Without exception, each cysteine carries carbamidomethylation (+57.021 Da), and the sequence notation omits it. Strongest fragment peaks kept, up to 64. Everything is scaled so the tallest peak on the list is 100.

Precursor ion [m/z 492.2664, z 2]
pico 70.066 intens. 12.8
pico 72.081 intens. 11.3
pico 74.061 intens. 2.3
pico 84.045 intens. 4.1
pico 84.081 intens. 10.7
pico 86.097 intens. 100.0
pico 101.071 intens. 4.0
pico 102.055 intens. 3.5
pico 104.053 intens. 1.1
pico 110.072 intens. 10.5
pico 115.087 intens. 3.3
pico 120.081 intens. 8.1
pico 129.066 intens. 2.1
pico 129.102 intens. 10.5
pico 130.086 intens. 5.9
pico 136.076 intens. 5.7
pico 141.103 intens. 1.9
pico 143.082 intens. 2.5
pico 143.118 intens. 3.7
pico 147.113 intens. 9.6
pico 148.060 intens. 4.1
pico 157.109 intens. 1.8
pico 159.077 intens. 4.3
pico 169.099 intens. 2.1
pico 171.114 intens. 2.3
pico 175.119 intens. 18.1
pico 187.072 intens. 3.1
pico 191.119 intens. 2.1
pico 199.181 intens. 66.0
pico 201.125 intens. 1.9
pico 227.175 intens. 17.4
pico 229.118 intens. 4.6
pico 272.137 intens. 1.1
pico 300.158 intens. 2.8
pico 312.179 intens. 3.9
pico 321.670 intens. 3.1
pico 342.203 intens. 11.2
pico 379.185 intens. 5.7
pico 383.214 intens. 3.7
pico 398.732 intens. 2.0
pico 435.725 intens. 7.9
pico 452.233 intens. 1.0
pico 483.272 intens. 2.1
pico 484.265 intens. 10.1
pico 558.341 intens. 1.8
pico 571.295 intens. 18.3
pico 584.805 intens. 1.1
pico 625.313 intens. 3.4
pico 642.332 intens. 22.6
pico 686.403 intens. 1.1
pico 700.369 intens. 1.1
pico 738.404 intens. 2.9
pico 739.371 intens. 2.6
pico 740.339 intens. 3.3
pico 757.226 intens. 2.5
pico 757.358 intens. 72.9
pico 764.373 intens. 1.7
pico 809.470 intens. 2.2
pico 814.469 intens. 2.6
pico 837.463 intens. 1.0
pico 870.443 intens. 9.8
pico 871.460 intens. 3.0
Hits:
#1 LLDASTAHR - 0.99
Modified residues: none | Formula: C41H70N14O14 | Calculated monoisotopic mass: 982.5196 Da | Precursor mass error: -1.4 ppm | Bond coverage: 8 of 8 | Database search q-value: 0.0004 | Precursor neutral mass: 982.518 Da | Residues the ladder does not order: none
Ion assignments: immonium L/I (86.097) | y_7 (757.358) | a_2 (199.181) | y_6 (642.332) | y_5 (571.295) | y_1 (175.119) | b_2 (227.175) | b_3 (342.203) | immonium H (110.072) | y_4 (484.265) | y_8 (870.443) | y_8++ (435.725) | y_7++ (379.185) | internal-LD (229.118) | internal-AS (159.077) | y_2 (312.179) | y_3 (383.214) | y_7-NH3 (740.339) | internal-DA (187.072) | y_6++ (321.670) | internal-LDA (300.158) | immonium T (74.061) | internal-LD-CO (201.125) | y_1-H2O (157.109)

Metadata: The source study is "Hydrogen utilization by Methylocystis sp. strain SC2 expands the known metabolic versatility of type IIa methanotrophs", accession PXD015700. Origin (species): Methylocystis hydrogenophila. The sample: strain: SC2; material: cells. Digestion protease: trypsin. For these measurements the instrument was Q Exactive.